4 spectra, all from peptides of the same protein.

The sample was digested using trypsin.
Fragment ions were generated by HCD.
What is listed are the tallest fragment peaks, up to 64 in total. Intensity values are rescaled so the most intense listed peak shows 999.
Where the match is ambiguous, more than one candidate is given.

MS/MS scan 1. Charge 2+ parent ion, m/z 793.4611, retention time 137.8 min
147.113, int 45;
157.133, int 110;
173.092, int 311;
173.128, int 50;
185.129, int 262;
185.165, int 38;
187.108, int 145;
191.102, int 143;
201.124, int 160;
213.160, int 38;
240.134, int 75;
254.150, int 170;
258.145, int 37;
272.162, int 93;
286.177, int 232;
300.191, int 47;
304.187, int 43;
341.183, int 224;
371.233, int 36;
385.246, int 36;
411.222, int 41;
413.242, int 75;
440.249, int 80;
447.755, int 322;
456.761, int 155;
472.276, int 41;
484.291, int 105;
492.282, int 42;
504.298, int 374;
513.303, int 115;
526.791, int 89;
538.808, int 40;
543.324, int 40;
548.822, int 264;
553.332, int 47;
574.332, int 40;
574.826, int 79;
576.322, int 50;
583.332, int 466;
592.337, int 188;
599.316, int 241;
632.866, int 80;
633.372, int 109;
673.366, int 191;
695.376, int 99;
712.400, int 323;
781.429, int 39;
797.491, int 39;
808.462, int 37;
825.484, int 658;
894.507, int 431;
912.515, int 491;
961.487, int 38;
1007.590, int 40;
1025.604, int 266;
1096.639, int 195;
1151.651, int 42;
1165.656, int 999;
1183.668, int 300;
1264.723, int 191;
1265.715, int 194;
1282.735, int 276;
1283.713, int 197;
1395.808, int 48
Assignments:
ion	m/z
y2	191.102
y3	304.187
b4	484.291
b5	599.316
b6	712.400
b7	825.484
b7^2	413.242
b8	912.515
b8^2	456.761
b9	1025.604
b9^2	513.303
b10	1096.639
b10^2	548.822
b11	1183.668
b11^2	592.337
b12	1282.735
b13	1395.808
y2-H2O	173.092
y3-H2O	286.177
y4-H2O	385.246
y5-H2O	472.276
b6-NH3	695.376
b7-NH3	808.462
b8-H2O	894.507
b8-H2O^2	447.755
b9-H2O	1007.590
b9-H2O^2	504.298
b11-H2O	1165.656
b11-H2O^2	583.332
b12-H2O	1264.723
b12-NH3	1265.715
b12-H2O^2	632.866
a7	797.491
internal-LA-CO	157.133
internal-IS-CO	173.128
internal-LA	185.129
internal-VL-CO	185.165
internal-SV	187.108
internal-IS	201.124
internal-VL	213.160
internal-ASV-H2O	240.134
internal-SLA-H2O	254.150
internal-ASV	258.145
internal-SLA	272.162
internal-SVL	300.191
b12-H2O^2+i	633.372
Sequence: KNQLDLISLASVLAT
Assignment confidence: very high, 99%

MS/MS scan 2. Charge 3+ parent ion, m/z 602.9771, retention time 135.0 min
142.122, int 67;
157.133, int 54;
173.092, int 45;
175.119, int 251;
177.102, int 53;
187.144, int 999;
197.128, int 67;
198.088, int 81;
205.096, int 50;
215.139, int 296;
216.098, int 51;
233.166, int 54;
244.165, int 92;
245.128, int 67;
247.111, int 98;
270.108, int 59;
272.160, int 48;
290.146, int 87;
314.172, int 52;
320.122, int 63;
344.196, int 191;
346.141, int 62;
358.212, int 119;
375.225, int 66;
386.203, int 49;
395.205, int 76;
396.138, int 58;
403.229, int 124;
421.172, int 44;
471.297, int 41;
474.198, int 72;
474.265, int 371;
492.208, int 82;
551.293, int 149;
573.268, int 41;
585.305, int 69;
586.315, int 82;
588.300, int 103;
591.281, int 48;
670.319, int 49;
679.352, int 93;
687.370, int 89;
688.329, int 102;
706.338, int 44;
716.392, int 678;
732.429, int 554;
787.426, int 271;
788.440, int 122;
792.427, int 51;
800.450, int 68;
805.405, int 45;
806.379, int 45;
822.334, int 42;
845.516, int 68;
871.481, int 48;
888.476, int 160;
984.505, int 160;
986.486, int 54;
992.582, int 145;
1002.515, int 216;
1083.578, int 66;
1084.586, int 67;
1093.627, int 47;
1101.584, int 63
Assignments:
ion	m/z
y1	175.119
y2	290.146
y3	403.229
y4	474.265
y6	716.392
y7	787.426
y8	888.476
y9	1002.515
y10	1101.584
y10^2	551.293
b2	215.139
b3	272.160
b7	706.338
b8	805.405
y3-NH3	386.203
y9-H2O	984.505
y10-H2O	1083.578
b2-H2O	197.128
b7-H2O	688.329
a2	187.144
a3	244.165
internal-TA	173.092
internal-GF-CO	177.102
internal-NT-H2O	198.088
internal-GF	205.096
internal-NT	216.098
internal-ALE	314.172
internal-GFD	320.122
internal-GFDT	421.172
y10-H2O+i	1084.586
Sequence: TIGFDTAVNTALEAIDR
Assignment confidence: very high, 99%

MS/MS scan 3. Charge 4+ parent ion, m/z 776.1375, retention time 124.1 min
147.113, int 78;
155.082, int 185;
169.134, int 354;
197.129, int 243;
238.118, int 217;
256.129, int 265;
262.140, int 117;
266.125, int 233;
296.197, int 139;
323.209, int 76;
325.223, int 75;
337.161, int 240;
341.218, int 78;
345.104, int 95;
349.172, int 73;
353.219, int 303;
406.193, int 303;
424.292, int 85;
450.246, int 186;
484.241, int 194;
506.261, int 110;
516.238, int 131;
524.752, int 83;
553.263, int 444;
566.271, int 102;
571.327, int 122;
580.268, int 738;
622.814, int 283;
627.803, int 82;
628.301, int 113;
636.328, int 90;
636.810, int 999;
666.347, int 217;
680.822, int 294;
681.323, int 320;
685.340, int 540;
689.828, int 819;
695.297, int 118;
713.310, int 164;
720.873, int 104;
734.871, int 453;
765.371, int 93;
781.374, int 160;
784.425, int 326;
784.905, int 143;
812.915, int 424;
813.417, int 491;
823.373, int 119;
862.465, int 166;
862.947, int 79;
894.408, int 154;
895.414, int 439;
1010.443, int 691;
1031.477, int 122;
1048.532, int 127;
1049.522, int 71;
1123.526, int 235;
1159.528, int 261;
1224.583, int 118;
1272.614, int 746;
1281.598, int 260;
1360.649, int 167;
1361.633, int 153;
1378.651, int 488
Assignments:
ion	m/z
y1	147.113
y2	262.140
y3	349.172
y4	406.193
y5	553.263
y6	666.347
y7	781.374
y8	895.414
y9	1010.443
y10	1123.526
y11	1224.583
y12	1281.598
y13	1378.651
y13^2	689.828
b3	266.125
b4	337.161
b5	450.246
b6	636.328
b7	765.371
b8	894.408
b9	1031.477
b9^2	516.238
b10	1159.528
b10^2	580.268
b11	1272.614
b11^2	636.810
b12^2	685.340
b13^2	734.871
b15^2	812.915
y13-H2O	1360.649
y13-NH3	1361.633
y13-H2O^2	680.822
b11-H2O^2	627.803
b11-NH3^2	628.301
internal-PG	155.082
internal-PV-CO	169.134
internal-PV	197.129
internal-PGT-H2O	238.118
internal-PGT	256.129
internal-PVV	296.197
internal-DND	345.104
internal-PVVG	353.219
internal-PGTID	484.241
y13-H2O^2+i	681.323
b15^2+i	813.417
Sequence: GAHALWEEHQIPVVGVPGTIDNDIFGSDK
Assignment confidence: very high, 99%

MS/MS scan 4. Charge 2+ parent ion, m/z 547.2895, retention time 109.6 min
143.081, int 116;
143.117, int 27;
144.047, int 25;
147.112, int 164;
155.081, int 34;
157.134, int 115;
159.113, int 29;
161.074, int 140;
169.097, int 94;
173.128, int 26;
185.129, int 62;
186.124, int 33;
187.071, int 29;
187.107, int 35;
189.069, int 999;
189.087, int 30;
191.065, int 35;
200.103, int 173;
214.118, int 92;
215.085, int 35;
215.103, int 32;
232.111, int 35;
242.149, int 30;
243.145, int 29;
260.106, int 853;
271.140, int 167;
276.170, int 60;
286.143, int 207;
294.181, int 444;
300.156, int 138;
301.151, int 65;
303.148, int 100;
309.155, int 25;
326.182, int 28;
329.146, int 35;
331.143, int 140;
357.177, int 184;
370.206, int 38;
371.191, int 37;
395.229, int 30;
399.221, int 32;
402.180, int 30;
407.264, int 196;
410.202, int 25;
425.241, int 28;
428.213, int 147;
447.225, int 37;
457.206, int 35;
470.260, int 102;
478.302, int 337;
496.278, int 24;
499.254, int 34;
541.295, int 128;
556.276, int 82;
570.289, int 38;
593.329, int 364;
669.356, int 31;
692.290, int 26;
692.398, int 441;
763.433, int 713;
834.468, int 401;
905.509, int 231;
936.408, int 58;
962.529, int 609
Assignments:
ion	m/z
y1	147.112
y2	294.181
y3	407.264
y4	478.302
y5	593.329
y6	692.398
y7	763.433
y8	834.468
y9	905.509
y10	962.529
b2	189.069
b3	260.106
b4	331.143
b5	402.180
y2-H2O	276.170
a2	161.074
a3	232.111
a4	303.148
internal-AA	143.081
internal-AL-CO	157.134
internal-AL	185.129
internal-DA	187.071
internal-VD-CO	187.107
internal-GAA	200.103
internal-AAA	214.118
internal-VD	215.103
internal-AAV	242.149
internal-GAAA	271.140
internal-DAL	300.156
internal-AAVD	357.177
internal-VDAL	399.221
internal-DALF	447.225
Sequence: MGAAAVDALFK
Assignment confidence: very high, 99%

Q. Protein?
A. ATP-dependent 6-phosphofructokinase (pfkA, A0A1Z3N4X1, Bdellovibrio bacteriovorus).

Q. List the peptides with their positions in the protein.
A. GAHALWEEHQIPVVGVPGTIDNDIFGSDK (115-143), TIGFDTAVNTALEAIDR (144-160), MGAAAVDALFK (277-287), KNQLDLISLASVLAT (315-329).

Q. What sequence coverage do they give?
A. Coverage = 72/329 residues = 22%.